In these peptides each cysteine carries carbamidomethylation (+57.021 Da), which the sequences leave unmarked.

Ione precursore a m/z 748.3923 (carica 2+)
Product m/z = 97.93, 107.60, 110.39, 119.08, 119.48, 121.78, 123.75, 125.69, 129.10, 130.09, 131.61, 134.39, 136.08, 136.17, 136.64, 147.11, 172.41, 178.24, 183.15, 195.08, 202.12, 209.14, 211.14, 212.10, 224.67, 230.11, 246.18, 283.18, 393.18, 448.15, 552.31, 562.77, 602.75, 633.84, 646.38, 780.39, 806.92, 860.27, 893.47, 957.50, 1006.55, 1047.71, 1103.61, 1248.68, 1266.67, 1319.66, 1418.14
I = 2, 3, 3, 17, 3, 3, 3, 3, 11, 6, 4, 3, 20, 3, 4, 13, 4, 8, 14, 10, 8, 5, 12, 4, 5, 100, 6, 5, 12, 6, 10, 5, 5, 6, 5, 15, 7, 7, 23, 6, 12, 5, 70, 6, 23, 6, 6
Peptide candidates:
1) TQYPILTW(diox)EGKK (high, 85%)
Precursor mass error: -1.2 ppm; Share of listed intensity explained: 69%; Bonds covered: 6 of 11; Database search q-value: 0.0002; Measured neutral mass: 1494.770 Da; Order taken from the database: T1-Q2, T7-K11
Fragment ions:
y1-H2O 129.10
y1-NH3 130.09
imm(Y) 136.08
y1 147.11
internal-PI-CO 183.15
a2 202.12
internal-PI 211.14
b2-H2O 212.10
b2 230.11
b3 393.18
y9++ 552.31
y10++ 633.84
y6 780.39
y7 893.47
y8 1006.55
y9 1103.61
y10 1266.67

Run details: The origin of the sample is Prevotella intermedia ATCC 25611 = DSM 20706. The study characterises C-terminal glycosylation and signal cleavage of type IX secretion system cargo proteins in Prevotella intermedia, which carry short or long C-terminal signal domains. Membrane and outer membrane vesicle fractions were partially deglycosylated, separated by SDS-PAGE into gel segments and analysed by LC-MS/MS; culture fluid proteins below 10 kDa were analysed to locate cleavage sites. Experimental condition: strain: ATCC 25611; medium: brain-heart infusion and tryptic soy broth with hemin, vitamin K and cysteine; time: 24 h growth. The digest was prepared with trypsin. These spectra were measured on Orbitrap Fusion Lumos.